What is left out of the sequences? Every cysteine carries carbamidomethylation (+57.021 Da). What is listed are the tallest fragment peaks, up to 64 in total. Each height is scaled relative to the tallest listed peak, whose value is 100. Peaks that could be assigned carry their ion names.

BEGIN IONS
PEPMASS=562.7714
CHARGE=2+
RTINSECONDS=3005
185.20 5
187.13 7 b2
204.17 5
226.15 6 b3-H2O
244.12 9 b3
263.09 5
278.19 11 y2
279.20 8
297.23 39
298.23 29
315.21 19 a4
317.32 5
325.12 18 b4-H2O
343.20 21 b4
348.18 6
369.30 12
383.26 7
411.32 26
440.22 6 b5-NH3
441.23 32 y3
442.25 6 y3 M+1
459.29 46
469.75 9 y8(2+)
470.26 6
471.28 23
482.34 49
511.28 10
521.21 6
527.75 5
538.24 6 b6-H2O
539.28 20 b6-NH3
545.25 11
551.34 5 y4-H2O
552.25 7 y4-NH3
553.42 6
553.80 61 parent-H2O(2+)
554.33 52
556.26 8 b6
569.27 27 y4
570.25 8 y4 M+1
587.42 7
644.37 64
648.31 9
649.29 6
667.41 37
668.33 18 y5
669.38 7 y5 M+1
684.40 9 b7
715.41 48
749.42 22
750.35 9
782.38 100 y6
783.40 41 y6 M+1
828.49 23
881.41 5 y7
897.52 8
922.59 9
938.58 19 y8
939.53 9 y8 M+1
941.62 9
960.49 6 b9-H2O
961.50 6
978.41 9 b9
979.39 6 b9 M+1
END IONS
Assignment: ADGVNVQYMK [0.99]
PTMs: none
Elemental formula: C48H77N13O16S
Monoisotopic mass: 1123.5332 Da
Bond coverage: 8 of 9
Source protein: Adenosine kinase (AB1Y20_022807, A0AB34JEE0)
Location: 104-113
Protein's organism: Prymnesium parvum
Precursor neutral mass: 1123.528 Da
Order not fixed by the main ion series: A1-D2

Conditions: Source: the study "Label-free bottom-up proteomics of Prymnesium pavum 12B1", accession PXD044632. The sample was obtained from Prymnesium parvum. Recorded for this sample: strain: 12B1; material: lyophilized cell pellet; extract: tryptic peptides (urea/SDS lysate). Protease used: trypsin. Instrument and fragmentation method: Orbitrap Fusion, CID. Low-resolution MS/MS; allow 0.5 m/z on fragment masses.